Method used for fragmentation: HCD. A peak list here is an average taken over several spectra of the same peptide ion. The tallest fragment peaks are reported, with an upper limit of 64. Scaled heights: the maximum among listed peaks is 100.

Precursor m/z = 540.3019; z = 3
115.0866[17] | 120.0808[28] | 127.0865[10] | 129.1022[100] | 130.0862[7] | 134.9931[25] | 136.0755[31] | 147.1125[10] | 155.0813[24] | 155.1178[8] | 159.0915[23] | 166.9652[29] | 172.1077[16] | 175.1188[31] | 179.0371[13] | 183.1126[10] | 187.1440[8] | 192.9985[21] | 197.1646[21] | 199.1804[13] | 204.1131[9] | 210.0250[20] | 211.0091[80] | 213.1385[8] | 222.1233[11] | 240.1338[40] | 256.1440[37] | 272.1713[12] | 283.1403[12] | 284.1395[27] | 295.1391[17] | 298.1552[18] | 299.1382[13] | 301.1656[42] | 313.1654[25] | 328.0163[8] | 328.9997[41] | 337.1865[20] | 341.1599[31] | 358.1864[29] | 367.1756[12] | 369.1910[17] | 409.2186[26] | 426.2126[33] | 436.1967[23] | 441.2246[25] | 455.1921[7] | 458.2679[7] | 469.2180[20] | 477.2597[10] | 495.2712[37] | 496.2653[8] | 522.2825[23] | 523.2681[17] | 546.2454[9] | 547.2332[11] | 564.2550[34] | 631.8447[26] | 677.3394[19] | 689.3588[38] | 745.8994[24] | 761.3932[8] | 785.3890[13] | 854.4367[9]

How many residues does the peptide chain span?
Its length is 14 residues.

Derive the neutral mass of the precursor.
1617.884 Da, i.e. (m/z − 1.00728) × 3.

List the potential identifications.
KIDFSLISSERAPR
Match probability: 99%

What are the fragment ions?
* 175.1188 = y1
* 272.1713 = y2
* 172.1077 = y3(2+)
* 631.8447 = y11(2+)
* 689.3588 = y12(2+)
* 745.8994 = y13(2+)
* 785.3890 = y7-NH3
* 120.0808 = imm. F

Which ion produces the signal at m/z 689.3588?
That's y12(2+) at m/z 689.3588, in other words the last 12 residues (DFSLISSERAPR), charge 2+.

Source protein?
Ribonuclease R (rnr, P21499), residues 719 to 732.

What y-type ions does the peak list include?
y1, y2, y3, y11, y12 and y13.